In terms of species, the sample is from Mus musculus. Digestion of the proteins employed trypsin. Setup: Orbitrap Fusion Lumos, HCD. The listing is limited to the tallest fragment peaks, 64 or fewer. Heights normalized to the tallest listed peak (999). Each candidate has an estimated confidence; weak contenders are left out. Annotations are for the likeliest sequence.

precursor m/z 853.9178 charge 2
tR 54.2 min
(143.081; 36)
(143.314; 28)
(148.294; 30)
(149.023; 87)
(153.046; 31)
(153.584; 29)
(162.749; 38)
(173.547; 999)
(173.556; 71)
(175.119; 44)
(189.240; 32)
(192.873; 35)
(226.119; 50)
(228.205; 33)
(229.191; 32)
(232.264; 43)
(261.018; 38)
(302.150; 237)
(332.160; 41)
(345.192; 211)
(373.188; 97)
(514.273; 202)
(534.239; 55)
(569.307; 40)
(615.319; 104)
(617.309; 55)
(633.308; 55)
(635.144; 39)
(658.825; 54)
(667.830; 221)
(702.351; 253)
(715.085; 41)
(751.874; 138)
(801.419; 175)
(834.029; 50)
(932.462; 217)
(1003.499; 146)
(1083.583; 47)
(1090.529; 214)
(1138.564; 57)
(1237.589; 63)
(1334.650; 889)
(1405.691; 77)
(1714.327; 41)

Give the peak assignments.
1334.650 [y12+], 702.351 [y6+], 302.150 [b3+], 667.830 [y12++], 932.462 [y8+], 1090.529 [y10+], 345.192 [a4+], 514.273 [y4+], 801.419 [y7+], 1003.499 [y9+], 751.874 [y14++], 615.319 [y5+], 373.188 [b4+], 1405.691 [y13+], 1237.589 [y11+], 617.309 [b6+], 633.308 [internal-PFSAMV], 534.239 [internal-PFSAM], 658.825 [y12-H2O++], 226.119 [internal-PQ], 175.119 [y1+], 332.160 [internal-PFS]

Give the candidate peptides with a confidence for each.
FGPAPFSAMVSTPQNR
Confidence: 99%

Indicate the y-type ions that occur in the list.
y1, y4, y5, y6, y7, y8, y9, y10, y11, y12, y13 and y14.

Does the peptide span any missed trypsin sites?
It has none.